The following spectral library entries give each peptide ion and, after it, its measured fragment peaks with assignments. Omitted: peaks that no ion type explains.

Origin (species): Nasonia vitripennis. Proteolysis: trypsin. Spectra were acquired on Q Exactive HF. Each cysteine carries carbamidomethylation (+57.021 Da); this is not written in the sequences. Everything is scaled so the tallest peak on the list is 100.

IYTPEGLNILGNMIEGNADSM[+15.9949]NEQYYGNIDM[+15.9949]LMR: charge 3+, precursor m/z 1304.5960
277.154; 19 [b2]
306.159; 18 [y2]
378.202; 11 [b3]
419.243; 15 [y3]
502.281; 9 [y4-64]
511.250; 13 [internal PEGLN]
566.279; 23 [y4]
617.305; 15 [y5-64]
624.335; 29 [internal PEGLNI]
681.304; 48 [y5]
756.396; 10 [b7-18]
794.388; 22 [y6]
871.424; 11 [b8-17]
888.447; 15 [b8]
901.455; 33 [y8-64]
908.439; 23 [y7]
965.455; 100 [y8]
983.519; 14 [b9-18]
1001.530; 32 [b9]
1064.520; 27 [y9-64]
1111.501; 16 [y9-17]
1114.620; 17 [b10]
1128.517; 86 [y9]
1227.584; 19 [y10-64]
1291.581; 56 [y10]
1355.644; 12 [y11-64]
1402.616; 10 [y11-17]
1416.724; 12 [b13]
1419.637; 43 [y11]
1548.678; 12 [y12]
1662.724; 13 [y13]
Confidence: 85%
Other possibilities: IYTPEGLNILGNM[+15.9949]IEGNADSMNEQYYGNIDM[+15.9949]LMR, probability 15%